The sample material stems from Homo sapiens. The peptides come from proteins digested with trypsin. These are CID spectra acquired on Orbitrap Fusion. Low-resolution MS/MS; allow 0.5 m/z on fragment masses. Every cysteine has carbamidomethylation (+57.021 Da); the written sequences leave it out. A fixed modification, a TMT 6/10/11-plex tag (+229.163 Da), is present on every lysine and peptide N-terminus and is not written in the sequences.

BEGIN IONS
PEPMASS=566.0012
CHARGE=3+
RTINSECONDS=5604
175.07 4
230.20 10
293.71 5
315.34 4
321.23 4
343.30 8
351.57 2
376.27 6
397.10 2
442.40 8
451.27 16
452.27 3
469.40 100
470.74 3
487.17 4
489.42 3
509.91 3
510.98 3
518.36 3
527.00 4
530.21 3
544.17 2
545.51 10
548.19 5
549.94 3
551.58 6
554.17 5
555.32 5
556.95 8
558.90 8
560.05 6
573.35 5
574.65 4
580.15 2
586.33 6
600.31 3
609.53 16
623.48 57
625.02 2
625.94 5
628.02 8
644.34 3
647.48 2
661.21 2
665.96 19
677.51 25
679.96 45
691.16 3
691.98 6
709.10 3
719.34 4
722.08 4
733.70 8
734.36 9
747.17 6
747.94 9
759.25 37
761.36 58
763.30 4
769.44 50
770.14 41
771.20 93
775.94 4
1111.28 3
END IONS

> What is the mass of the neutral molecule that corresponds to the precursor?
M = (m/z − 1.00728) × 3 = 1694.982 Da.

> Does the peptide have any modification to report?
None.

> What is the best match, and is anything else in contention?
LVMADKELYR, 0.99

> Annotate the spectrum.
y1+	175.07
a1+	315.34
b1+	343.30
b2+	442.40
y3+	451.27
y3+ iso1	452.27
y5++	469.40
y6++	527.00
a3+	545.51
b6++	558.90
b3+	573.35
b7++	623.48
y8++	628.02
b4+	644.34
y9++	677.51
b8++	679.96
b5+	759.25
b9++	761.36